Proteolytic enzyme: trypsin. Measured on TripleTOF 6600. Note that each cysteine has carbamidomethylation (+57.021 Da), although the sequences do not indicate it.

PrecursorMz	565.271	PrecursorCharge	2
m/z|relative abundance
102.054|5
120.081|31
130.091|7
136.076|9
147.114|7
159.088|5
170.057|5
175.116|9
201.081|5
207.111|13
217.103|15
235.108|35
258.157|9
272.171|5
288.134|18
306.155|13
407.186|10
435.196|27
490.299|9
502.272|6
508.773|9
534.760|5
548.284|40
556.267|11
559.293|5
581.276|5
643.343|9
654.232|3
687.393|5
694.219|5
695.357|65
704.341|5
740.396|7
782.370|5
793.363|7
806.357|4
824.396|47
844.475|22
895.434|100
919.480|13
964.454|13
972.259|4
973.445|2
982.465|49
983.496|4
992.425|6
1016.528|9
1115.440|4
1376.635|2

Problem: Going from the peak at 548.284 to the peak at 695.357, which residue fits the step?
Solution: The gap comes to 147.073. The residue that fits is phenylalanine (F), residue mass 147.068.

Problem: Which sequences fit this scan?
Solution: FSAEFIEMR [0.99]

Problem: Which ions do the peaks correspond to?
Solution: 175.116: y1+; 306.155: y2+; 435.196: y3+; 548.284: y4+; 695.357: y5+; 895.434: y7+; 982.465: y8+; 235.108: b2+; 824.396: b7+; 964.454: y8-H2O+; 288.134: b3-H2O+; 806.357: b7-H2O+; 207.111: a2+; 556.267: p-H2O++; 102.054: immonium E; 120.081: immonium F

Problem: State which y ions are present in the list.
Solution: y1, y2, y3, y4, y5, y7 and y8.

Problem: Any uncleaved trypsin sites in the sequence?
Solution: No missed cleavages.